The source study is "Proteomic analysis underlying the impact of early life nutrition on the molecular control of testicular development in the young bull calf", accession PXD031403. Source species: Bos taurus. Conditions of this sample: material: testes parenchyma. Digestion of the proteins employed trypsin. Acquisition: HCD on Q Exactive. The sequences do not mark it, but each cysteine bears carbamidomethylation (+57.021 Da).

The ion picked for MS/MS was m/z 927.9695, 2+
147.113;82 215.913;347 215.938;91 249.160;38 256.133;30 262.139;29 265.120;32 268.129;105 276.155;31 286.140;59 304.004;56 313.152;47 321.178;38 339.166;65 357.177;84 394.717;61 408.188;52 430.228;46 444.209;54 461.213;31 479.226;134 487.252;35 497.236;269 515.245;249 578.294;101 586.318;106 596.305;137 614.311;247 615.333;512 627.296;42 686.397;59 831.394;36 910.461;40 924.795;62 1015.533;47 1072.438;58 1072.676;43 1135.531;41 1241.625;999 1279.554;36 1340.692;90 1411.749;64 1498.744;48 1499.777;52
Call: PSTASAVPELATDPELEK 99%
Molecular formula: C80H131N19O31; Calculated mass: 1853.9258 Da; Mass error: -0.7 ppm; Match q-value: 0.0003; Protein match: mRNA m(6)A methyltransferase (METTL3, A6QQV4); Protein positions: 63-80; Protein's organism: Bos taurus; Residues whose order the peaks leave open: P1-T3, P8-E9, L10-D13, P14-L16
Assigned peaks: 147.113 [y1] | 268.129 [b3-H2O] | 276.155 [y2] | 286.140 [b3] | 339.166 [b4-H2O] | 357.177 [b4] | 444.209 [b5] | 487.252 [a6] | 497.236 [b6-H2O] | 515.245 [b6] | 586.318 [a7] | 596.305 [b7-H2O] | 614.311 [b7] | 615.333 [y5] | 627.296 [PELATD internal] | 1015.533 [y9] | 1241.625 [y11] | 1340.692 [y12] | 1411.749 [y13]